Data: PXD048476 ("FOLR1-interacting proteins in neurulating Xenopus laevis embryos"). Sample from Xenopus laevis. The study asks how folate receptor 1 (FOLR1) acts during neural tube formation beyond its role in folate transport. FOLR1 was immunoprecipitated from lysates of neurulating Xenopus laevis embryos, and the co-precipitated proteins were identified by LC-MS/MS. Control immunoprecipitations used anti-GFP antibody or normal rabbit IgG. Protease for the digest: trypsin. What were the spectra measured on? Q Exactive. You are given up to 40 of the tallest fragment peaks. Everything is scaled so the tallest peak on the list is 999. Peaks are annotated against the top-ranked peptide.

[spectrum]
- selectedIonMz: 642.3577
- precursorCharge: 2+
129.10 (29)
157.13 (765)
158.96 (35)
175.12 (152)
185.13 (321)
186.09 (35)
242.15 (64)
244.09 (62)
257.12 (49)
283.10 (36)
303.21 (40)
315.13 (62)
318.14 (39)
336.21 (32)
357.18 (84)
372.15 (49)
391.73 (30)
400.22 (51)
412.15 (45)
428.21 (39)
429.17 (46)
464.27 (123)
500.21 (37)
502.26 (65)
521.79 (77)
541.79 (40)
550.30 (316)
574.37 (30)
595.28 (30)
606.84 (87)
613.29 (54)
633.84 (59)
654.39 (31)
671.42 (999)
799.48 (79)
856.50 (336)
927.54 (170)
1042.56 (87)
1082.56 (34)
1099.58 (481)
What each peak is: 175.12 y1 +R; 303.21 y2 +K; 574.37 y5 +ASI; 671.42 y6 +P; 336.21 y6^2+; 799.48 y7 +Q; 856.50 y8 +G; 927.54 y9 +A; 464.27 y9^2+; 1042.56 y10 +N(deam); 521.79 y10^2+; 1099.58 y11 +G; 550.30 y11^2+; 606.84 y12^2+ +I; 185.13 b2 +AI; 242.15 b3 +G; 357.18 b4 +N(deam); 428.21 b5 +A; 613.29 b7 +GQ; 654.39 y6-NH3; 391.73 y7-NH3^2+; 1082.56 y11-NH3; 541.79 y11-NH3^2+; 595.28 b7-H2O; 157.13 a2; 400.22 a5; 633.84 parent-NH3^2+; 186.09 GQ internal; 244.09 GN(deam)A internal; 257.12 AGQ internal; 372.15 N(deam)AGQ internal
Possible sequences: {"AIGN(deam)AGQPASIKR": 0.99}
Chemical formula: C54H94N18O18
Calculated mass: 1282.6993 Da
Precursor mass error: +1.2 ppm
Intensity explained: 92%
Bonds covered: 10 of 12
Measured neutral mass: 1282.701 Da